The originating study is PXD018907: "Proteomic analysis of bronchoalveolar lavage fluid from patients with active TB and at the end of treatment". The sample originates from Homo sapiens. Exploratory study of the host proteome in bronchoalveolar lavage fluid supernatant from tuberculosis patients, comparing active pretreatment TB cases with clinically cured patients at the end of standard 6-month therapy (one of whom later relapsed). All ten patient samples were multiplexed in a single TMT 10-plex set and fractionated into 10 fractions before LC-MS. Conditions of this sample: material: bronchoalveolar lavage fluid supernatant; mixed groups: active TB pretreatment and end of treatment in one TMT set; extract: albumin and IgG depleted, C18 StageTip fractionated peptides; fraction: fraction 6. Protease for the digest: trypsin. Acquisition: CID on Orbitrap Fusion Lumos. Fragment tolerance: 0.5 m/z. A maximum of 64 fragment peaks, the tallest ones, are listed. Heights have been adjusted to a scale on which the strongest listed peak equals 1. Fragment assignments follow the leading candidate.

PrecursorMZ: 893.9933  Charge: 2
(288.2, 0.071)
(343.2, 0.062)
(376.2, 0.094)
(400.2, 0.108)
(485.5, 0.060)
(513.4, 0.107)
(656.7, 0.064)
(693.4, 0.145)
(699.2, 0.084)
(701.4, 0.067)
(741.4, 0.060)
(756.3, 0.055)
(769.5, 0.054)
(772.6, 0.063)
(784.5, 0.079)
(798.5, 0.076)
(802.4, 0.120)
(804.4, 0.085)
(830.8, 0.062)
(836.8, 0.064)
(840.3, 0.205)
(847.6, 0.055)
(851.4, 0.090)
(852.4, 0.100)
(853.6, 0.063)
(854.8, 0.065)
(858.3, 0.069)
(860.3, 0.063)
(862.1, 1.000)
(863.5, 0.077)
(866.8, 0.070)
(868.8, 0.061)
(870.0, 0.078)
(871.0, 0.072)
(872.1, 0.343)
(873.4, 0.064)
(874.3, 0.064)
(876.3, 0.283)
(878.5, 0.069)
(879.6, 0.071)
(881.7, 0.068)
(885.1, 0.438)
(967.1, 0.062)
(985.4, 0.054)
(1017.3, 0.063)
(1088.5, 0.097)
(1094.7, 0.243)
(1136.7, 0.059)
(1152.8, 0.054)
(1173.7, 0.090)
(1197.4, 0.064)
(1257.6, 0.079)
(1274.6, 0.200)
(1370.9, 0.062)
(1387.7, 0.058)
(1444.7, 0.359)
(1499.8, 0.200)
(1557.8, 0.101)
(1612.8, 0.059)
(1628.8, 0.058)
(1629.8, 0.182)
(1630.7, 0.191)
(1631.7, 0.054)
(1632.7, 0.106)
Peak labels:
ion	m/z
y2	288.2
b1	343.2
b2	400.2
a3	485.5
b3	513.4
y5	693.4
b5	701.4
b6-H2O	784.5
b6	802.4
y6-H2O	804.4
precursor-H2O++	885.1
y7	985.4
b8	1094.7
y9	1173.7
y10	1274.6
b10	1370.9
y11	1387.7
y12	1444.7
b11	1499.8
b12	1612.8
Best hit: (+229.16)-LGITSTYEYLELR 99%
Modifications: a TMT 6/10/11-plex tag on the N-terminus | Theoretical neutral mass: 1785.9716 Da | Error: +0.3 ppm | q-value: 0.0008 | Species: Homo sapiens | Measured neutral mass: 1785.972 Da | Stretches of unproven order: Y7-E8, Y9-L10